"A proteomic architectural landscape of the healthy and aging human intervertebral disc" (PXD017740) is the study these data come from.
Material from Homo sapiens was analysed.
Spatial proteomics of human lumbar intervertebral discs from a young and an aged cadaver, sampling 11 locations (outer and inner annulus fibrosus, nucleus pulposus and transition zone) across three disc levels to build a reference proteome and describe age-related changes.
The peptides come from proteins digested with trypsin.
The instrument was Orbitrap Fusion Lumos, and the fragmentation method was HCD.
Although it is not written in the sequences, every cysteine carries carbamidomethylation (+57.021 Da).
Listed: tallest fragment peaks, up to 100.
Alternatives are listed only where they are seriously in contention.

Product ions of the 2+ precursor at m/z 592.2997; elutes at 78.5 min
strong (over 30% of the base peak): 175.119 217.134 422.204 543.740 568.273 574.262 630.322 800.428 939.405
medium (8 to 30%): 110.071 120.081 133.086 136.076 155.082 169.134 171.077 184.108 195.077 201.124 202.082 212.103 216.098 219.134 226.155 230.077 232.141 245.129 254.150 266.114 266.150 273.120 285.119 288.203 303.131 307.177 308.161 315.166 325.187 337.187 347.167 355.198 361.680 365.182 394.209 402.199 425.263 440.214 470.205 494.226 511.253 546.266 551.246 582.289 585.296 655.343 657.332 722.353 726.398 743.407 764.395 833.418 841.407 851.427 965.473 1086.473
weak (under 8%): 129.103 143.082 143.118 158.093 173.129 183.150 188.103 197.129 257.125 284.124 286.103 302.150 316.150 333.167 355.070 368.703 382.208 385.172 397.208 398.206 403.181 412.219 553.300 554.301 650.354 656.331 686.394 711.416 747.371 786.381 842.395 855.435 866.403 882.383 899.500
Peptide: NPLGEGPVSNTV
Match probability: 99%
Other possibilities: n/a
Formula: C50H82N14O19 | Matched intensity: 31% | Backbone bonds with an ion: 8 of 11 | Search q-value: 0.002 | Protein match: Target of Nesh-SH3 (ABI3BP, Q7Z7G0) | Location: 908-919 | Protein's organism: Homo sapiens | Specificity: one end was not made by the enzyme
Fragment assignments:
ion	m/z
a2	184.108
b2-NH3	195.077
y2-H2O	201.124
b2	212.103
y2	219.134
int. GPV	254.150
int. EGP-H2O	266.114
int. EGP	284.124
int. SNT-H2O	285.119
int. SNT	303.131
b3-H2O	307.177
b3-NH3	308.161
y3-H2O	315.166
y3-NH3	316.150
b3	325.187
b4-NH3	365.182
b4	382.208
int. PLGE	397.208
int. PVSN	398.206
y4-H2O	402.199
y4-NH3	403.181
b5-NH3	494.226
b5	511.253
b6-NH3	551.246
b6	568.273
y7-H2O	655.343
y7-NH3	656.331
b8-NH3	747.371
b8	764.395
b9-H2O	833.418
y9-H2O	841.407
y9-NH3	842.395
b9	851.427
b10	965.473